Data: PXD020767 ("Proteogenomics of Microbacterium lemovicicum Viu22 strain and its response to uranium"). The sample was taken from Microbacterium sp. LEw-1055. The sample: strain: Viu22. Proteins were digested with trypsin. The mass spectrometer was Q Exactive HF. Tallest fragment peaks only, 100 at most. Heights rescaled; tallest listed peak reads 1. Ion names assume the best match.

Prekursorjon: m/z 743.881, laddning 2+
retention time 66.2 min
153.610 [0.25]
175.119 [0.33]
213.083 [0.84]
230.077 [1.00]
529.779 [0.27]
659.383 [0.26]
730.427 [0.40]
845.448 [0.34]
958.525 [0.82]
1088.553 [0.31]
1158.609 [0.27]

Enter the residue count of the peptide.
The peptide is 15 residues long.

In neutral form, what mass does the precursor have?
A neutral mass of 1485.747 Da follows from (m/z − 1.00728) × 2.

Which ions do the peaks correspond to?
y1 (175.12) | y6 (659.38) | y7 (730.43) | y8 (845.45) | y9 (958.53) | y11 (1158.61) | b3 (230.08)

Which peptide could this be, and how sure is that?
GGDVAELDATVVGQR 99%

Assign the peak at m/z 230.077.
That peak, m/z 230.077, is b3: the first 3 residues (GGD), charge 1+.

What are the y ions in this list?
y1, y6, y7, y8, y9 and y11.

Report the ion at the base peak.
The ion at m/z 230.077 is b3, corresponding to the first 3 residues (GGD), charge 1+.